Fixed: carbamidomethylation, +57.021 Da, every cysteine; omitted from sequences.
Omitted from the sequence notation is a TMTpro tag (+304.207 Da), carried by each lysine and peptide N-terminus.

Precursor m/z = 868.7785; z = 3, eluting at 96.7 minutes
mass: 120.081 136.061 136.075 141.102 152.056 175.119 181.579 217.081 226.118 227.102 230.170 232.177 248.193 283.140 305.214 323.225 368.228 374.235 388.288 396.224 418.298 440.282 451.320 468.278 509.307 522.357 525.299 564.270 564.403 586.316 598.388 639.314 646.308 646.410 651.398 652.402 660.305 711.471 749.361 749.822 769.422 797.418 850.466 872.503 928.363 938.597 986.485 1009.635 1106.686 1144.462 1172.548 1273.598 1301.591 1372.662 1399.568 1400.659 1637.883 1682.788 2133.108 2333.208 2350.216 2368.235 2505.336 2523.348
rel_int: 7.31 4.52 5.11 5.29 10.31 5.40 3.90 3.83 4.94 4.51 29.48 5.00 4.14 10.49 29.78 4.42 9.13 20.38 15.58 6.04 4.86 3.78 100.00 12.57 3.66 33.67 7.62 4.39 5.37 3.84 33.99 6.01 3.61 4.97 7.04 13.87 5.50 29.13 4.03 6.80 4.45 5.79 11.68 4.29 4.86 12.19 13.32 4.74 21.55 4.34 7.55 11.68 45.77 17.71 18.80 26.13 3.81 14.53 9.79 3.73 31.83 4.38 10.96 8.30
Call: S(ph)PDREDGEEVPAGGILFK [high, 99%]
Mods: phosphorylation on S1
Backbone bonds with an ion: 8 of 17
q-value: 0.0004
Taxon: Mus musculus
Order not shown by the fragments: P2-E9, G13-I15
What each peak is:
* 451.320 = y1
* 598.388 = y2
* 711.471 = y3
* 938.597 = y6
* 1009.635 = y7
* 1106.686 = y8
* 2133.108 = y17
* 1399.568 = b9
* 749.822 = b10^2+
* 586.316 = b3-H3PO4
* 986.485 = b6-H3PO4
* 1172.548 = b8-H3PO4
* 1301.591 = b9-H3PO4
* 1400.659 = b10-H3PO4
* 749.361 = b11-H3PO4^2+
* 1682.788 = b14-H3PO4
* 226.118 = int(PAG)
* 283.140 = int(PAGG)
* 396.224 = int(PAGGI)
* 509.307 = int(PAGGIL)
* 120.081 = Imm-F
* 305.214 = tag ion

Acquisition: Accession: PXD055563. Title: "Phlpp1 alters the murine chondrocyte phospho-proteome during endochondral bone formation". The sample originates from Mus musculus. Sample conditions: material: chondrocytes; extract: phosphopeptide enriched (Fe-NTA); fraction: 07. The protease used was trypsin. Mass spectrometer used: Orbitrap Fusion Lumos.